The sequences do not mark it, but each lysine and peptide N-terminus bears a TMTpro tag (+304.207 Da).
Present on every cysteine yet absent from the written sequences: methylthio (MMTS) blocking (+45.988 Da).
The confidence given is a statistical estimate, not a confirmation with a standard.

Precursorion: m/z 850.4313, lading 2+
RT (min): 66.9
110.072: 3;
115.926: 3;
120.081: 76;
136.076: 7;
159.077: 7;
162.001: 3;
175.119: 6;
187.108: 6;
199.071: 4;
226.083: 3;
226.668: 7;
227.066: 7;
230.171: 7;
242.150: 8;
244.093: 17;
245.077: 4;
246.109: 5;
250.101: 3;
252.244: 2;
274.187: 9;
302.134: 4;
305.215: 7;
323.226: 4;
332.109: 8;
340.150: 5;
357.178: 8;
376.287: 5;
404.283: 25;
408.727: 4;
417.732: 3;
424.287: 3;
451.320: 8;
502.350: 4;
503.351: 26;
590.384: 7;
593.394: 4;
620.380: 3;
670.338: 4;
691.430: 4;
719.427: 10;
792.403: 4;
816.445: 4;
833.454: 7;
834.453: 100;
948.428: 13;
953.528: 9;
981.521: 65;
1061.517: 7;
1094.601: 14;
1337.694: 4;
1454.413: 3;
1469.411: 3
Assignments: Imm-F (120.081), y2-H2O (159.077), internal VS (187.108), internal ED-H2O (227.066), internal LQ (242.150), internal QD (244.093), internal ED (245.077), y3-H2O (246.109), internal DVS (302.134), tag ion (305.215), internal SED (332.109), internal LQD (357.178), a1 (376.287), b1 (404.283), b2 (503.351), b3 (590.384), a4 (691.430), b4 (719.427), b5-H2O (816.445), b5 (834.453), a6 (953.528), b6 (981.521), b7 (1094.601), b9 (1337.694)
Proposed peptides: {"VVSEDFLQDVSAS": "99%"}
Elemental formula: C68[13C]7H119N15[15N]2O27
Precursor mass error: -9.2 ppm
Matched intensity: 76%
Backbone bonds with an ion: 8 of 12
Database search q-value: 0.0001
Protein match: Poly [ADP-ribose] polymerase 1 (PARP1, P09874)
Peptide ends: one end was not made by the enzyme
Residues whose order the peaks leave open: Q8-D9, V10-S13

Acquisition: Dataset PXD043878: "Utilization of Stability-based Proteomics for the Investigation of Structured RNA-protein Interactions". The origin of the sample is Homo sapiens. Sample conditions: strain: LNCaP; material: nuclear lysate. The protease here was trypsin. Acquisition details: instrument Orbitrap Exploris 480, fragmentation HCD.